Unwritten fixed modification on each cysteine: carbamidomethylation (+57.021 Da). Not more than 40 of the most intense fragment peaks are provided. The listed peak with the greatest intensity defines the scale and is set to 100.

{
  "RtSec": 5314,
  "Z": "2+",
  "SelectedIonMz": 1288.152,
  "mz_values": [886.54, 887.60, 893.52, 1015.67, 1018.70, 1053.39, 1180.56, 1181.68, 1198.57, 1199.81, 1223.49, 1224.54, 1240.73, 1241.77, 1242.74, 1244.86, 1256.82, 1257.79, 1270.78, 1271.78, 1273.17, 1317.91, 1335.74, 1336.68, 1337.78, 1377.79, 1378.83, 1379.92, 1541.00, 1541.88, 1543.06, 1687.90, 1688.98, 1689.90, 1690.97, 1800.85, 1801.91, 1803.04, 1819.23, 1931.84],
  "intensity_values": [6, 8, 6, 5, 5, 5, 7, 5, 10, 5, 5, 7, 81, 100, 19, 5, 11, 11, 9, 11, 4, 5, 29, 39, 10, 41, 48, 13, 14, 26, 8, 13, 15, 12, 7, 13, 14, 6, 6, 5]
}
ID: AGPVFTSDLFYHPQEQLNATLAR
Certainty: 0.90
Modified residues: none
Formula: C117H175N31O35
Matched intensity: 39%
Protein's organism: Myxococcus xanthus
Neutral mass: 2574.289 Da
Residues whose order the peaks leave open: A1-L9, P13-Q14, Q16-R23
Fragment ions: 886.54 y8, 1015.67 y9, 1180.56 b11-18, 1181.68 b11-18 13C, 1198.57 b11, 1240.73 y11, 1335.74 b12, 1377.79 y12, 1541.00 y13, 1687.90 y14, 1688.98 y14 13C, 1800.85 b16-17, 1801.91 b16-17 13C

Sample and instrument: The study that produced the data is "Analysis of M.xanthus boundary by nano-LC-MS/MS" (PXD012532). The sample material stems from Myxococcus xanthus DK 1622. Conditions of this sample: strain: DK1622; material: colony cells from interaction zone; medium: CTT agar (1.5%); pairing: wild type with wild type (non-boundary); genotype: wild type. The proteins underwent trypsin digestion. Recorded with CID fragmentation (instrument: LTQ Orbitrap Velos). Expect fragment mass errors of up to 0.5 m/z.